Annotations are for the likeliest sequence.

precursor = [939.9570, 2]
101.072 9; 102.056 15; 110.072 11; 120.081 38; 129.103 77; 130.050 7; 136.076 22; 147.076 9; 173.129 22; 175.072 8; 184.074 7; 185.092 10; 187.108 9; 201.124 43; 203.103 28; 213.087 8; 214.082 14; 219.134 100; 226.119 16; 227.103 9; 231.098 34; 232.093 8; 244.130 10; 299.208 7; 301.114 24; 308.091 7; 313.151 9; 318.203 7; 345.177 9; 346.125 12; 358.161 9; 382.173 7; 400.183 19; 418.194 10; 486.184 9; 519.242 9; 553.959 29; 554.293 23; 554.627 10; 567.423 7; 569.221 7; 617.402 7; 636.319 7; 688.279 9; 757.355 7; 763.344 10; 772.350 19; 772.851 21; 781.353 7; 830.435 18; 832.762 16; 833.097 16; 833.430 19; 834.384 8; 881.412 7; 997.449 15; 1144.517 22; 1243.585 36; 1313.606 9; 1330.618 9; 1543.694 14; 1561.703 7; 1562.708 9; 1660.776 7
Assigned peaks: 219.134 y2 | 201.124 y2-H2O | 120.081 F immonium | 1243.585 b11 | 231.098 b2 | 203.103 a2 | 136.076 Y immonium | 1144.517 b10 | 772.851 b15-H2O++ 13C | 772.350 b15-H2O++ | 226.119 int. GSV-H2O | 102.056 E immonium | 997.449 b9 | 214.082 int. SSG-H2O | 1543.694 b15-H2O | 346.125 b3 | 244.130 int. GSV | 486.184 b5-H2O | 187.108 int. VS | 1562.708 b15 13C | 345.177 int. GSVT | 1330.618 b12 | 688.279 b7-H2O | 147.076 int. SS-CO | 213.087 b2-H2O | 175.072 int. SS | 232.093 int. SSG | 834.384 b8 | 636.319 y7 | 1660.776 b16 | 1561.703 b15 | 881.412 b17++ | 318.203 y3 | 781.353 b15++
Rank 1: TEDGTTTKYFVSSGSVTV, probability 0.99
Theoretical neutral mass: 1877.8895 Da; Mass error: +5.3 ppm; Cleavages seen: 10 of 17; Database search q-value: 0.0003; From protein: ATP synthase F(1) complex subunit delta, mitochondrial (Atp5f1d, Q9D3D9); Protein's organism: Mus musculus; Stretches of unproven order: T1-E2, G4-K8, S13-S15

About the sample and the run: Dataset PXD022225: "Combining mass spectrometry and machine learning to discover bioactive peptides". Sample: Mus musculus. Sample details: material: brain; strain: C57BL/KS; genotype: Lepr db/+; health: lean control; time: age 15 weeks. No protease was used to prepare these peptides. Fragmentation: HCD.